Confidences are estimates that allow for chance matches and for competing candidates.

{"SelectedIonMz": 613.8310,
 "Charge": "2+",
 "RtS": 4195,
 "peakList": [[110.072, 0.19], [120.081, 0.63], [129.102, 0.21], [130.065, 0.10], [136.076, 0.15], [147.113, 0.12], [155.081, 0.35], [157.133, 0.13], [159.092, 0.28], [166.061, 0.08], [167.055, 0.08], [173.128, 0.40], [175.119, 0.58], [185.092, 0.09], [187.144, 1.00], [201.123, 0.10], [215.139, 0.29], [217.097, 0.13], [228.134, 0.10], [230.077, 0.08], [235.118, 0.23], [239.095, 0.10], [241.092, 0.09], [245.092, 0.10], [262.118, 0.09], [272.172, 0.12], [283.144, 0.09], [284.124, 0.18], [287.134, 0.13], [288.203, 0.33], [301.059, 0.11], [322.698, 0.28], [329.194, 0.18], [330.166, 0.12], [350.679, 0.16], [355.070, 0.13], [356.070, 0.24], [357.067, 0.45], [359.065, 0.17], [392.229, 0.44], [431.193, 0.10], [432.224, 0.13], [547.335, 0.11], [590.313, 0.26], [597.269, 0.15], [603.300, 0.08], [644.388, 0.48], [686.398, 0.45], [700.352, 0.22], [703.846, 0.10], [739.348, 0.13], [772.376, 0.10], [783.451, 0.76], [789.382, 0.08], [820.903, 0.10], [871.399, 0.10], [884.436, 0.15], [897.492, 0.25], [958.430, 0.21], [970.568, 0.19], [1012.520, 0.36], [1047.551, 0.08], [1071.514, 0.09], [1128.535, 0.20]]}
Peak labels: {"175.119": "y_1", "272.172": "y_2", "329.194": "y_3", "686.398": "y_6", "783.451": "y_7", "392.229": "y_7++", "897.492": "y_8", "1012.520": "y_9", "215.139": "b_2", "330.166": "b_3", "187.144": "a_2", "120.081": "imm F"}
ID: TLDNPPFLGPR (secure, 99%)
Modified residues: none
Formula: C56H87N15O16
Theoretical neutral mass: 1225.6455 Da
Precursor mass error: +1.6 ppm
Backbone bonds with an ion: 7 of 10
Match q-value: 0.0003
From protein: Predicted Zn-dependent hydrolase (Beta-lactamase superfamily) (A0A0F7SME0)
Position in protein: 186-196
Organism: Phaffia rhodozyma
Order not fixed by the main ion series: T1-L2, P6-L8

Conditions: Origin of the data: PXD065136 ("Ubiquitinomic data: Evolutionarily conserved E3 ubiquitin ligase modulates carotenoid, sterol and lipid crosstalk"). The sample was taken from Phaffia rhodozyma. The sample: strain: CBS 6938; material: cells; time: 12 h culture; extract: K-ε-GG ubiquitin remnant peptide enrichment. The enzyme used for digestion was trypsin. Fragmentation by HCD; spectra measured on Q Exactive HF-X.